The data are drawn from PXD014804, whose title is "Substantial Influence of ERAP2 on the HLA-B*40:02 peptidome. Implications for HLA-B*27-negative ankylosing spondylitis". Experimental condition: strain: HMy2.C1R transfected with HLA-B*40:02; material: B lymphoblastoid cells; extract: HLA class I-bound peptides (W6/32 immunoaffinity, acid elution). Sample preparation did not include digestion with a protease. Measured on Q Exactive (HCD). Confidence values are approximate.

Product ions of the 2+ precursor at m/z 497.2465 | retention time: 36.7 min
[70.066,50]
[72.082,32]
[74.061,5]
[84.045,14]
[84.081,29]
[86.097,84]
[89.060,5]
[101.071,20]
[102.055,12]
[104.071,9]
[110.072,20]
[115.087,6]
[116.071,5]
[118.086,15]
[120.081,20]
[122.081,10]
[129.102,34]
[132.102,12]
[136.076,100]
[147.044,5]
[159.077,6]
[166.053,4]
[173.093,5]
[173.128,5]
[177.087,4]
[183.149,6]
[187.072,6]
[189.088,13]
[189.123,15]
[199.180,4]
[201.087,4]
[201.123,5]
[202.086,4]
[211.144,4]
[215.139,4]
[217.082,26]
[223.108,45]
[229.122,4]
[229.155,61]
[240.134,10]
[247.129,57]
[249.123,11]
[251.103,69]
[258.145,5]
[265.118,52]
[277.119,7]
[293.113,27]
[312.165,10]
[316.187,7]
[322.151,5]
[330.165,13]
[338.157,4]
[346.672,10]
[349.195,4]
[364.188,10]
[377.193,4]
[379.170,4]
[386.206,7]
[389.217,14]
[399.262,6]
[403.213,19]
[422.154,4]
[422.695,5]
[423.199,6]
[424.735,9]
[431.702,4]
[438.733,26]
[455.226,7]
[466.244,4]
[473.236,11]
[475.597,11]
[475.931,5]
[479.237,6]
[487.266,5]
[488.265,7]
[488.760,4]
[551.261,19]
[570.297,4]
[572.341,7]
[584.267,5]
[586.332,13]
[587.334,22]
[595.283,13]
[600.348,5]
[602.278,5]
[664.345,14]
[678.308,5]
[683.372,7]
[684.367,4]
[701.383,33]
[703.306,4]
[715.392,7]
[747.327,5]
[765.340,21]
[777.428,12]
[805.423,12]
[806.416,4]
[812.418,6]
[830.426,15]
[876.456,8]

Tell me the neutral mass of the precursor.
992.478 Da, which is the difference m/z − 1.00728 multiplied by 2.

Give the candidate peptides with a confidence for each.
YEEKQSPL (0.99)

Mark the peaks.
P immonium	70.066
E-H2O immonium	84.045
K-NH3 immonium	84.081
L/I immonium	86.097
Q immonium	101.071
E immonium	102.055
y1	132.102
Y immonium	136.076
y2-H2O	211.144
y2	229.155
a2	265.118
b2	293.113
y3	316.187
internal-EKQ	386.206
b3	422.154
b7-H2O++	422.695
b7++	431.702
internal-EKQS	473.236
y5	572.341
b5	678.308
y6-H2O	683.372
y6	701.383
b6-H2O	747.327
b6	765.340
y7-H2O	812.418
y7	830.426